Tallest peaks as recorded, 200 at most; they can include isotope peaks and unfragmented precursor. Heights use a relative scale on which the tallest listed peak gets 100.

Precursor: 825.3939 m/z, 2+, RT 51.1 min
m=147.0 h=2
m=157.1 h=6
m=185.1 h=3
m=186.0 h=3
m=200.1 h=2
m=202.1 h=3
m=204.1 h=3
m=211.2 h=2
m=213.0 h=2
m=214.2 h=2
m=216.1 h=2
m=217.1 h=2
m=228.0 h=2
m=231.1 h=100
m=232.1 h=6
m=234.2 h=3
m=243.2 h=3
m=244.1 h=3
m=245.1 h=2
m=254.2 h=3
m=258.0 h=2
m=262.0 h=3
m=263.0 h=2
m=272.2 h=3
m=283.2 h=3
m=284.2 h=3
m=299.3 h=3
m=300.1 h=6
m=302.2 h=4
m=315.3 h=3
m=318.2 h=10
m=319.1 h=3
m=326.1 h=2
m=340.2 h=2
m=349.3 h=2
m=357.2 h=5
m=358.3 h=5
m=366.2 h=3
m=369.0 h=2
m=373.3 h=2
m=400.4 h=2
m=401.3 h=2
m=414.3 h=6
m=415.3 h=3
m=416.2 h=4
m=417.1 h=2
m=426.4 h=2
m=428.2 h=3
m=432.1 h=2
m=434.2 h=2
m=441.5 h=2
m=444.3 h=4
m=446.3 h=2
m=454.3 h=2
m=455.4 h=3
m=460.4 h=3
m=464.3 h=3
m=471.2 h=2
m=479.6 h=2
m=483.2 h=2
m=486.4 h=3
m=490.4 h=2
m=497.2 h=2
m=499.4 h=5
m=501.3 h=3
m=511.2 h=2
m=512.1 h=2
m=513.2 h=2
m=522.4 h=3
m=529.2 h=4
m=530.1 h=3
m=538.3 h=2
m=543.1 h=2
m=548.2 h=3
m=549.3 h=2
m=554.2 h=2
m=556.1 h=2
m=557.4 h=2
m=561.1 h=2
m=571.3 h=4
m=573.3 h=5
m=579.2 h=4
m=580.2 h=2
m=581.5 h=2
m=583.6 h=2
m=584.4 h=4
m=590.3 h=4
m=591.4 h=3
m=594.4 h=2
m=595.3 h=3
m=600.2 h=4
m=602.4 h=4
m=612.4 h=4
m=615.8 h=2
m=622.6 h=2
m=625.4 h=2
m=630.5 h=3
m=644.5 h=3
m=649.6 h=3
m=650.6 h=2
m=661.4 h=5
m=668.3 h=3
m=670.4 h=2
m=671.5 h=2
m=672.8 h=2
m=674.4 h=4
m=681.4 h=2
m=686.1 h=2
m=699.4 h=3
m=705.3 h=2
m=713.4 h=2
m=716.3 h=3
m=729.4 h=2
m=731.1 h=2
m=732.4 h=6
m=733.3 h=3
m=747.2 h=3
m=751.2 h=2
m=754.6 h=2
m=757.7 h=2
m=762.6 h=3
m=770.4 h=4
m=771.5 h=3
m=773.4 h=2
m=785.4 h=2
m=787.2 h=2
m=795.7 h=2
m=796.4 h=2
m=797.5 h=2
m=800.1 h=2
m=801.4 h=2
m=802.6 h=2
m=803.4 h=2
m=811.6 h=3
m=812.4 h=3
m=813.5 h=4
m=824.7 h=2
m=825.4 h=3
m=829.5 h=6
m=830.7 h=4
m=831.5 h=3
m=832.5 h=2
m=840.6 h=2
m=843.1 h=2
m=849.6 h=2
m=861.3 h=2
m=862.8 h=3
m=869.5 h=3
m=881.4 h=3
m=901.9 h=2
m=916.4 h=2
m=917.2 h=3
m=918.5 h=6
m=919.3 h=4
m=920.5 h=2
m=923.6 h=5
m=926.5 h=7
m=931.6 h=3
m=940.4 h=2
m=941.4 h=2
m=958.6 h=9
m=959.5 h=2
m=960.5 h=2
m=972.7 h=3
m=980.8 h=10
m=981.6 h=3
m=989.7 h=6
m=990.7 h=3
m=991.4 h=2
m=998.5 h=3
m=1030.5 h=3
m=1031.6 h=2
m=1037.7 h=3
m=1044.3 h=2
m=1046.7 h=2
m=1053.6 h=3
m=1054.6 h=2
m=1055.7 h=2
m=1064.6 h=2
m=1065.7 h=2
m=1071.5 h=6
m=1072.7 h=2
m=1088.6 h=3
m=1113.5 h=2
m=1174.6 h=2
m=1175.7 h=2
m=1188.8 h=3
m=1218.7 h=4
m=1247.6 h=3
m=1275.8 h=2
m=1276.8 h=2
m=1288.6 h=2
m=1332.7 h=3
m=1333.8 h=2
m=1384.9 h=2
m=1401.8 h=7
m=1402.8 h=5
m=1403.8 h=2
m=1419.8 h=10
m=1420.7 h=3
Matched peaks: y2 +PD = 231.1, y3 +S = 318.2, y6 +FGG = 579.2, b5 = 455.4, b6 +F = 602.4, b7 +N = 716.3, b8 +I = 829.5, b9 +E = 958.6, b10 +L = 1071.5, b11 +F = 1218.7, b14 +GGS = 1419.8, y3-18 = 300.1, y4-18 = 357.2, y8-18 = 803.4, b3-18 = 283.2, b4-18 = 340.2, b7-17 = 699.4, b8-17 = 812.4, b10-18 = 1053.6, b14-18 = 1401.8, b9 M+1 = 959.5, b10 M+1 = 1072.7, b14 M+1 = 1420.7
Sequence: DGKGPFNIELFGGSPD - 99%
Modifications: none
Formula: C74H108N18O25
Calculated mass: 1648.7733 Da
Mass error: -0.0 ppm
Explained intensity: 29%
Bonds covered: 9 of 15
Species: Ruminiclostridium cellulolyticum
Termini: one end was not made by the enzyme

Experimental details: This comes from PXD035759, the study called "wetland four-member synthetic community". The sample: organism: Ruminiclostridium cellulolyticum + Desulfovibrio vulgaris + Methanospirillum hungatei + Methanosaeta concilii; strain: H10 + Hildenborough + JF-1 + GP6; material: cells (quad-culture cell pellet); medium: modified VM medium with 10 g/L cellulose. Proteins were cut into peptides with trypsin. Data were collected with HCD fragmentation on LTQ Orbitrap Elite. Fragments were measured at unit resolution, so match them within 0.5 m/z.